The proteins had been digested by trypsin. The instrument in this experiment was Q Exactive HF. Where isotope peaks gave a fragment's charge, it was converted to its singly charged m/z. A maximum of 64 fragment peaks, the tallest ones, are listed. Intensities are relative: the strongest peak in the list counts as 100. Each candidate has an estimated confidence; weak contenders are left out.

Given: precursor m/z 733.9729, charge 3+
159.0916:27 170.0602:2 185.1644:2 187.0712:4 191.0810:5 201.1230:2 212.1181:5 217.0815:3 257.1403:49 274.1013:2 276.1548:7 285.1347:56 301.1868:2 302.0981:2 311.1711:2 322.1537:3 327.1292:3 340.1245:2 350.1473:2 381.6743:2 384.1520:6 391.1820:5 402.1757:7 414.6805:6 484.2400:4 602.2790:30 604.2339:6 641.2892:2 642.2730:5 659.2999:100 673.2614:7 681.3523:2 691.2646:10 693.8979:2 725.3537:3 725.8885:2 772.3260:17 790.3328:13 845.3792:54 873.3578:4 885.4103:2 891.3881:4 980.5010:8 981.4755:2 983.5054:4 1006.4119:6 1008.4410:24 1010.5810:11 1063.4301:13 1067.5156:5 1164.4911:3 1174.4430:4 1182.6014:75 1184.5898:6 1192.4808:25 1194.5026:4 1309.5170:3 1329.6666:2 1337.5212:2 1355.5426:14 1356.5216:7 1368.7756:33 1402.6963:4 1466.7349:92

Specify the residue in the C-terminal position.
Residue: lysine (K).

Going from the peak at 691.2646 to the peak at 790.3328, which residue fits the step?
The distance between the peaks is 99.0682, which fits the residue mass of valine (V), 99.0684.

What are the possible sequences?
TYHSDSVTDGEYWGPNDEK
Chance of being right: 99%
Could also be: nothing close

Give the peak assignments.
159.0916 -> imm W | 187.0712 -> internal-GE | 201.1230 -> internal-VT | 217.0815 -> internal-TD | 274.1013 -> internal-TDG | 276.1548 -> y2 | 302.0981 -> internal-DGE | 322.1537 -> internal-YW-28 | 327.1292 -> internal-PND | 340.1245 -> internal-HSD | 350.1473 -> internal-YW | 384.1520 -> internal-GPND | 391.1820 -> y3 | 402.1757 -> b3 | 414.6805 -> y7-17^2 | 602.2790 -> y5 | 604.2339 -> b5 | 641.2892 -> y6-18 | 642.2730 -> y6-17 | 659.2999 -> y6 | 673.2614 -> b6-18 | 691.2646 -> b6 | 772.3260 -> b7-18 | 790.3328 -> b7 | 845.3792 -> y7 | 873.3578 -> b8-18 | 891.3881 -> b8 | 1006.4119 -> b9 | 1008.4410 -> y8 | 1063.4301 -> b10 | 1192.4808 -> b11 | 1194.5026 -> y10 | 1309.5170 -> y11 | 1337.5212 -> b12-18 | 1355.5426 -> b12

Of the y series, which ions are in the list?
y2, y3, y5, y6, y7, y8, y10 and y11.

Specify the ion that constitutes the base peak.
The ion observed at m/z 659.2999 is y6. It represents the last 6 residues (GPNDEK), charge 1+.